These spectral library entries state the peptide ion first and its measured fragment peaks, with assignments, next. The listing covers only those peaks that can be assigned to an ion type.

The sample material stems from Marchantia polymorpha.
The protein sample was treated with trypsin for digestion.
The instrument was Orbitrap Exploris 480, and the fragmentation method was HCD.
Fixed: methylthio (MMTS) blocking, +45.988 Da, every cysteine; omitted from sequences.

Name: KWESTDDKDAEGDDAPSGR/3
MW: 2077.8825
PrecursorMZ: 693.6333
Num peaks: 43
158.092 11 b2++
159.091 33 W immonium
173.055 10 int GD
175.118 31 y1
244.129 9 int DK
288.082 19 int GDD
298.155 21 b2-NH3
315.182 13 b2
316.129 10 int WE
359.156 11 y7++
399.196 11 y4-NH3
416.225 73 y4
444.222 12 b3
487.261 100 y5
531.255 7 b4
544.734 8 b9-NH3++
553.242 20 b9++
588.764 8 b10++
602.289 45 y6
609.274 8 y12++
666.787 19 y13++
687.628 8 parent-H2O+++
717.312 22 y7
724.301 8 y14++
747.330 14 b6
774.338 99 y8
774.820 12 y15++
809.331 8 y16-H2O++
818.337 43 y16++
844.333 7 b7-H2O
862.354 27 b7
873.852 18 y17-H2O++
882.861 35 y17++
885.369 13 y9-H2O
903.378 54 y9
966.890 14 y18-H2O++
974.416 59 y10
975.903 38 y18++
1089.441 57 y11
1105.480 8 b9
1217.530 17 y12
1332.569 7 y13
1447.569 9 y14
Estimated probability: 99%

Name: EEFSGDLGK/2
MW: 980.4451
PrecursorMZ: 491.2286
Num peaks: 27
120.081 100 F immonium
129.102 10 y1-H2O
130.086 5 y1-NH3
147.113 9 y1
186.123 5 y2-H2O
204.134 29 y2
207.113 10 int FS-CO
217.097 2 int FS-H2O
231.097 24 a2
235.107 6 int FS
241.082 13 b2-H2O
259.092 11 b2
260.087 12 int SGD
286.140 1 int GDL
317.218 24 y3
353.180 6 y7-H2O++
362.186 2 y7++
373.170 3 int SGDL
388.152 2 b3-H2O
407.155 8 int FSGD
432.245 5 y4
471.256 1 y5-H2O
475.184 1 b4-H2O
489.266 24 y5
558.286 4 y6-H2O
576.298 55 y6
723.366 28 y7
Estimated probability: 99%

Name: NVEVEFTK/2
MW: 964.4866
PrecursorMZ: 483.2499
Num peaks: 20
120.081 13 F immonium
129.102 22 y1-H2O
130.086 11 y1-NH3
147.113 19 y1
186.123 100 a2
197.092 5 b2-NH3
214.118 10 b2
230.149 6 y2-H2O
248.160 20 y2
315.165 3 a3
340.150 12 int EVE-H2O
343.160 4 b3
358.161 8 int EVE
395.228 27 y3
477.234 4 int VEFT
506.261 8 y4-H2O
524.270 17 y4
623.340 20 y5
752.381 39 y6
851.455 3 y7
Estimated probability: 99%